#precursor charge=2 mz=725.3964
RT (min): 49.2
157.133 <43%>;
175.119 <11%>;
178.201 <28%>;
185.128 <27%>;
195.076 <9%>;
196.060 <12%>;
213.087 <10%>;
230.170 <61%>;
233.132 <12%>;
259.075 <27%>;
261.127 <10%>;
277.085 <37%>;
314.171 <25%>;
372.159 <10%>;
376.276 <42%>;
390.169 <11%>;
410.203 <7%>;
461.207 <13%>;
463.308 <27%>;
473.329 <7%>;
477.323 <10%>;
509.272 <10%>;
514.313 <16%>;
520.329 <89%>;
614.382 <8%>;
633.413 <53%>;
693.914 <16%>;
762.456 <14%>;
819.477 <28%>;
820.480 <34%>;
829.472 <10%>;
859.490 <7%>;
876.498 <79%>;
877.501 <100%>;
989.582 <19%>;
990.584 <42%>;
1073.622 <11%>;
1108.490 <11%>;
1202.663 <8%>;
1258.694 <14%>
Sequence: AIEM[Oxidation]LGGELGSK[TMT6plex]
Estimated probability: 99%
Modified residues: oxidation on M4 and a TMT 6/10/11-plex tag on K12 | Error: +2.4 ppm | Backbone bonds with an ion: 10 of 11 | Protein match: Fumarate hydratase, mitochondrial (Fh, P97807) | Position in protein: 158-169 | Organism: Mus musculus | Precursor neutral mass: 1448.778 Da | Residues whose order the peaks leave open: A1-I2
What each peak is: 520.329 = y3 | 876.498 = y7 | 230.170 = intact tag | 633.413 = y4 | 157.133 = a2 | 376.276 = y1 | 277.085 = internal-EM[Oxidation] | 819.477 = y6 | 185.128 = b2 | 259.075 = internal-EM[Oxidation]-H2O | 463.308 = y2 | 314.171 = b3 | 989.582 = y8 | 762.456 = y5 | 461.207 = b4 | 233.132 = internal-M[Oxidation]L-CO | 390.169 = internal-IEM[Oxidation] | 261.127 = internal-M[Oxidation]L | 372.159 = internal-IEM[Oxidation]-H2O

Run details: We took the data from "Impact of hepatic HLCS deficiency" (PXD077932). Organism(s): Mus musculus. Digestion: trypsin. The instrument in this experiment was Orbitrap Fusion Lumos; ions were fragmented by HCD.